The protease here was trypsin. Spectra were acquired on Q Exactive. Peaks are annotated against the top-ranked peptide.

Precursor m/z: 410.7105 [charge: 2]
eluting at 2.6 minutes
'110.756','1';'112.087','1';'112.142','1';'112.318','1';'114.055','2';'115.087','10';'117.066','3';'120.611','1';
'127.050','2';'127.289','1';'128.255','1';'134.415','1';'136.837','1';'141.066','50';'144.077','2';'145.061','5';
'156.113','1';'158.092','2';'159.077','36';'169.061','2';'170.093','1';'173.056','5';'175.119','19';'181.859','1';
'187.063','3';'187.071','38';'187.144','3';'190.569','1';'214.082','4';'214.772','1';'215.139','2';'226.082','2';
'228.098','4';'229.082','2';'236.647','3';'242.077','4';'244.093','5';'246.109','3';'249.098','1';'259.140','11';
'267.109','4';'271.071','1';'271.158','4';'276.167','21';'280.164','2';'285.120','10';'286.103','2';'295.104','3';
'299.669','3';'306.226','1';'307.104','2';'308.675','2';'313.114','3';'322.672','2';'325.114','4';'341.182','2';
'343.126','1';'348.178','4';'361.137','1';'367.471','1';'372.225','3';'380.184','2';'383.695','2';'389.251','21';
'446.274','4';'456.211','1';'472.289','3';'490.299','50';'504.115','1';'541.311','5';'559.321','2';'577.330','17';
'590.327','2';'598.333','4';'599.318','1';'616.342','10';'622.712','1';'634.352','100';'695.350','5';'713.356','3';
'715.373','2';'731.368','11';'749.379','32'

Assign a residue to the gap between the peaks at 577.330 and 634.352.
Gap 57.022: glycine (G), residue mass 57.021.

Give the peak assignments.
112.087 is imm R-NH3, 117.066 is GS-CO internal, 127.050 is GS-H2O internal, 145.061 is GS internal, 158.092 is y1-NH3, 159.077 is a2, 169.061 is b2-H2O, 173.056 is DG internal, 175.119 is y1, 187.071 is b2, 187.144 is TI-CO internal, 215.139 is TI internal, 226.082 is b3-H2O, 228.098 is GST-H2O internal, 236.647 is y4-H2O 2+, 244.093 is b3, 246.109 is GST internal, 259.140 is y2-NH3, 276.167 is y2, 280.164 is y5-H2O 2+, 308.675 is y6-H2O 2+, 313.114 is b4-H2O, 361.137 is DGST internal, 372.225 is y3-NH3, 389.251 is y3, 472.289 is y4-H2O, 490.299 is y4, 559.321 is y5-H2O, 577.330 is y5, 616.342 is y6-H2O, 634.352 is y6, 731.368 is y7-H2O, 749.379 is y7

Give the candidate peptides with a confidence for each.
ADGSTITR - confident, 99%

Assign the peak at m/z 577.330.
The m/z 577.330 peak is y5, meaning the last 5 residues (STITR), charge 1+.

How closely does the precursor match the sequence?
Against the calculated m/z of 410.7116, the error is -2.7 ppm.